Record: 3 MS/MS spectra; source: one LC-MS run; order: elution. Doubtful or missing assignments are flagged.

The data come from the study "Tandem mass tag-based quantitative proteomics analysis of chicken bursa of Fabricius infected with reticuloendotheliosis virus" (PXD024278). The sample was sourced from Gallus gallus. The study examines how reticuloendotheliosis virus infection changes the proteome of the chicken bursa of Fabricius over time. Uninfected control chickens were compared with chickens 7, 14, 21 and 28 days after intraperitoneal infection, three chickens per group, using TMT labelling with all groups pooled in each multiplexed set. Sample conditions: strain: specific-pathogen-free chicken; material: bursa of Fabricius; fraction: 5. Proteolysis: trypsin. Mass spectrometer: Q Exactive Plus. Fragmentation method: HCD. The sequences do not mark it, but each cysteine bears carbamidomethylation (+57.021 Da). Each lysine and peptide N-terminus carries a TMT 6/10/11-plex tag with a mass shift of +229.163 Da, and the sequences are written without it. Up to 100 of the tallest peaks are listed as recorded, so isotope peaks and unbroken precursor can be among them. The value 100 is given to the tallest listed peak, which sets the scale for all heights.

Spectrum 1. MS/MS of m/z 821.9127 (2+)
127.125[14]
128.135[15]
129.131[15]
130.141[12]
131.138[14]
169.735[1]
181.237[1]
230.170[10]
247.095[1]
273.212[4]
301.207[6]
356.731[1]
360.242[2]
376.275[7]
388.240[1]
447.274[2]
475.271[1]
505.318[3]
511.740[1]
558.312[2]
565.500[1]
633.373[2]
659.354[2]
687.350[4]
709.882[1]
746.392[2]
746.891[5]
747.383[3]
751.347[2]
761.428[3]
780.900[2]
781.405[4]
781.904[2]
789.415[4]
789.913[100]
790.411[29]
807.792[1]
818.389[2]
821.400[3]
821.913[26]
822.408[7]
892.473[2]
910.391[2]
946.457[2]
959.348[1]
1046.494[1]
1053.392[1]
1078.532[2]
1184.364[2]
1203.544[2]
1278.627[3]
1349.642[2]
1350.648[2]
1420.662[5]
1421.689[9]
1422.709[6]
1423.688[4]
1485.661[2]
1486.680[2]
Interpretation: ASSM[Oxidation]EMQQEK, 0.99
Labelled peaks:
reporter ion 127.125
reporter ion 128.135
reporter ion 129.131
reporter ion 130.141
reporter ion 131.138
whole tag 230.170
a1 273.212
b1 301.207
a2 360.242
y1 376.275
b2 388.240
a3 447.274
b3 475.271
y2 505.318
y3 633.373
b5-CH4SO 687.350
b5 751.347
y4 761.428
precursor-CH4SO++ 789.913
precursor-CH4SO++ isotope 790.411
b6-CH4SO 818.389
precursor++ 821.913
precursor++ isotope 822.408
y5 892.473
b9-CH4SO 1203.544

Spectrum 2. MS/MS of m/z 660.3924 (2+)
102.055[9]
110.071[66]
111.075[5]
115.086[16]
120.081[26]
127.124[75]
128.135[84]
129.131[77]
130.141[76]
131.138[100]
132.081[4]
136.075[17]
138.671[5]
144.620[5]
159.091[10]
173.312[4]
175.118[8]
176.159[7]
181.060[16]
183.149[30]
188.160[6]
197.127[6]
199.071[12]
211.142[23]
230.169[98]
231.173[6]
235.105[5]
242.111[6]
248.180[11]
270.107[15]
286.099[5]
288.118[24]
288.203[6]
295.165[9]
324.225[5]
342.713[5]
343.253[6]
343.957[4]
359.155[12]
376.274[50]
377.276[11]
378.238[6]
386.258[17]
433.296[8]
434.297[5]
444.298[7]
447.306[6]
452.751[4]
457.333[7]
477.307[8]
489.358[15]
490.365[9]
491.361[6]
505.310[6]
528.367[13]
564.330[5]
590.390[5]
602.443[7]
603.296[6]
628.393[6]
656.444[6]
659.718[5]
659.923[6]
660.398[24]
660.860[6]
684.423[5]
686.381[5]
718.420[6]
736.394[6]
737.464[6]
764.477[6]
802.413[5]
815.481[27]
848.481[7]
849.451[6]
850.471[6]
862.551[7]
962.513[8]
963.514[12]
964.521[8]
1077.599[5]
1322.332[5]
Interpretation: no confident match

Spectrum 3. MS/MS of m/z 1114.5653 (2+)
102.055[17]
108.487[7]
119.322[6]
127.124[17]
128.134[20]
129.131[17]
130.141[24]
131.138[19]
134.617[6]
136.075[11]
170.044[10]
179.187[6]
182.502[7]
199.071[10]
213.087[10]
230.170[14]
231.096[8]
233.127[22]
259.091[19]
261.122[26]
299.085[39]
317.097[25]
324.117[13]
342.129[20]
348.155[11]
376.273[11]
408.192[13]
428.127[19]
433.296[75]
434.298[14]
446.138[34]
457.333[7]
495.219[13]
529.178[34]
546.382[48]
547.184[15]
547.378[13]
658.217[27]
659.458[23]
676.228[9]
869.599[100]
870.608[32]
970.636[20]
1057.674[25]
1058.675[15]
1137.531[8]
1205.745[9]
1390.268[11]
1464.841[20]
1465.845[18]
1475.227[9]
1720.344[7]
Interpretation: no peptide assigned